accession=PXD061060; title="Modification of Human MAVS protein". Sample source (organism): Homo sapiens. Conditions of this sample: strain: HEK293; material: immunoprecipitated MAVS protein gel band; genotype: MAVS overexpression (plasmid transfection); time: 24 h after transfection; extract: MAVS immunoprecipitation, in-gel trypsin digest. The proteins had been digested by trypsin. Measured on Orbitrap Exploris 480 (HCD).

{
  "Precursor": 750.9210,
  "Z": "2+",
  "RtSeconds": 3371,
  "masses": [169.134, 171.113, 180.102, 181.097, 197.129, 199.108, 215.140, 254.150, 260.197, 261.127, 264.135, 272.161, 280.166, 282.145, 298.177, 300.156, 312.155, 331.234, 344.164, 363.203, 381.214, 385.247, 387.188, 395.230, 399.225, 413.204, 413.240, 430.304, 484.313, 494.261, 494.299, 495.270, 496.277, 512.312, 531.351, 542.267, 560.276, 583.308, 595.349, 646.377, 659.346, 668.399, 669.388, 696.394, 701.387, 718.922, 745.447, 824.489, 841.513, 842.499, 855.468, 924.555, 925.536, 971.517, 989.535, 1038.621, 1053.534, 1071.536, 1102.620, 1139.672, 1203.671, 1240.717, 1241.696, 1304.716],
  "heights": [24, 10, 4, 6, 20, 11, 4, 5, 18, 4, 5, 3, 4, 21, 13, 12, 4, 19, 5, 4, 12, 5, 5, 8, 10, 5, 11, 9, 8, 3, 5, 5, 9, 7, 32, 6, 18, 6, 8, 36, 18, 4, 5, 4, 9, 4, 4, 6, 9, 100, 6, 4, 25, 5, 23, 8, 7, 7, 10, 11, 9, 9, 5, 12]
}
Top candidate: VPTTLM(+15.99)PVN(+0.98)TVALK
Probability correct: 99%
Molecular formula: C67H117N15O21S | Calculated mass: 1499.8269 Da | Precursor error: +0.4 ppm | Intensity explained: 91% | Bonds covered: 12 of 13 | Source protein: Mitochondrial antiviral-signaling protein (MAVS, Q7Z434) | Residues: 298-311
Identified fragments: y2 260.197, y3 331.234, y4 430.304, y5 531.351, y6 646.377, y7 745.447, y8 842.499, y9 989.535, y9^2 495.270, y10 1102.620, y11 1203.671, y12 1304.716, y13^2 701.387, b2 197.129, b3 298.177, b4 399.225, b5 512.312, b6 659.346, b8 855.468, b10 1071.536, y8-H2O 824.489, y8-NH3^2 413.240, y9-CH4SO 925.536, y9-H2O 971.517, y10-CH4SO 1038.621, y11-CH4SO 1139.672, y12-CH4SO 1240.717, y13-CH4SO^2 669.388, b3-H2O 280.166, b4-H2O 381.214, b5-H2O 494.299, b6-CH4SO 595.349, b10-H2O 1053.534, a2 169.134, a5 484.313, p-CH4SO^2 718.922, int(VA) 171.113, int(PT-H2O) 181.097, int(PT) 199.108, int(TL) 215.140, int(TVA-H2O) 254.150, int(LM(+15.99)) 261.127, int(TVA) 272.161, int(PTT-H2O) 282.145, int(PTT) 300.156, int(PVN(+0.98)) 312.155, int(M(+15.99)PV) 344.164, int(TVAL) 385.247, int(N(+0.98)TVA) 387.188, int(PVN(+0.98)T) 413.204, int(PTTLM(+15.99)) 560.276, int(PVN(+0.98)TVA) 583.308